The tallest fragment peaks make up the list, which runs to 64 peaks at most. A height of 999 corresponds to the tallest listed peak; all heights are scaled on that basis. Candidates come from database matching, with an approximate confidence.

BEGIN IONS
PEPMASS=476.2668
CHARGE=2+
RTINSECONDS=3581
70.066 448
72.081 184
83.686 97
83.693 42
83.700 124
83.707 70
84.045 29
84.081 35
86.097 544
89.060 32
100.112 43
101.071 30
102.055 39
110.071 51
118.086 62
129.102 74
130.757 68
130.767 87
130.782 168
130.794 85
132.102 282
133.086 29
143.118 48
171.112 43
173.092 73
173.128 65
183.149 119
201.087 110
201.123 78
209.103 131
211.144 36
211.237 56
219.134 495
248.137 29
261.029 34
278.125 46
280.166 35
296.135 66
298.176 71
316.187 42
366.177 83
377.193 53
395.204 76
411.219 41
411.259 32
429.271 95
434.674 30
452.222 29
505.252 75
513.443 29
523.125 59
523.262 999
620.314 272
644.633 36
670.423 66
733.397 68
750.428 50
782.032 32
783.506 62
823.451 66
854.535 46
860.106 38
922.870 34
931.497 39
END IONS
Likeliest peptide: AHSVQPLSL [almost certain, 99%]
Modifications: none
Precursor mass error: +0.5 ppm
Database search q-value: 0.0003
Protein match: Deoxyribonuclease-1-like 1 (DNASE1L1, P49184)
Residues: 277-285
Observed mass: 950.519 Da
Interpreted peaks: 70.066 Imm-P; 72.081 Imm-V; 84.045 Imm-Q-NH3; 86.097 Imm-L/I; 101.071 Imm-Q; 110.071 Imm-H; 132.102 y_1; 183.149 int(PL-CO); 201.123 y_2-H2O; 209.103 b_2; 211.144 int(PL); 219.134 y_2; 278.125 b_3-H2O; 280.166 int(PLS-H2O); 296.135 b_3; 298.176 int(PLS); 377.193 b_4-H2O; 395.204 b_4; 411.259 y_4-H2O; 429.271 y_4; 452.222 int(HSVQ); 505.252 b_5-H2O; 523.262 b_5; 620.314 b_6; 733.397 b_7

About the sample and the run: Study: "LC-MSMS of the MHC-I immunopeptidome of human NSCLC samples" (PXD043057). The sample material stems from Homo sapiens. Conditions of this sample: material: lung tumor tissue; clinical group: non-small cell lung carcinoma; extract: MHC class I immunoprecipitation (W6/32), eluted peptides. Digestion: none; peptides measured without protease treatment. What were the spectra measured on? orbitrap.